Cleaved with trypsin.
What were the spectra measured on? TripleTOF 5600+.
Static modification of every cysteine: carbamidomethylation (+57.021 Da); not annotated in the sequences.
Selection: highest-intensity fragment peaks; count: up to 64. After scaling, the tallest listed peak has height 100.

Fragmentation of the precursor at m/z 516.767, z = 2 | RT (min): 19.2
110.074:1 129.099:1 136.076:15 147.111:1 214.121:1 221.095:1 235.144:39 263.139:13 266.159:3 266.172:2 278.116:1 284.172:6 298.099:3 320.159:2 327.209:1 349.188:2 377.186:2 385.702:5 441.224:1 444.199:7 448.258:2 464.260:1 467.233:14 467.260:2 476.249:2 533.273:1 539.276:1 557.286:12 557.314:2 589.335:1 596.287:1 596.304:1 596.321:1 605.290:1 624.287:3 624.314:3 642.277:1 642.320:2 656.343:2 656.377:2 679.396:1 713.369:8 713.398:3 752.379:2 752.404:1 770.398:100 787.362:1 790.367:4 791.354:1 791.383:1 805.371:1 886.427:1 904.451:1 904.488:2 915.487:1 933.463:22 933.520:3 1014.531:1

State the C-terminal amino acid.
The residue is lysine (K).

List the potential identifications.
VYGGVLCHK, 99%

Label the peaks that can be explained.
770.398 = y7, 235.144 = a2, 933.463 = y8, 136.076 = Y immonium, 467.233 = y8++, 263.139 = b2, 557.286 = y4, 713.369 = y6, 444.199 = y3, 284.172 = y2, 385.702 = y7++, 298.099 = int. CH, 266.159 = y2-H2O, 320.159 = b3, 656.343 = y5, 349.188 = a4, 476.249 = b5, 448.258 = a5, 377.186 = b4, 539.276 = y4-H2O, 147.111 = y1, 110.074 = H immonium, 589.335 = b6, 886.427 = b8

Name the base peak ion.
The ion y7 gives the peak at m/z 770.398; it corresponds to the last 7 residues (GGVLCHK), charge 1+.

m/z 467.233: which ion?
The peak at m/z 467.233 is the ion y8++, which here means the last 8 residues (YGGVLCHK), charge 2+.

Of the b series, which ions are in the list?
b2, b3, b4, b5, b6 and b8.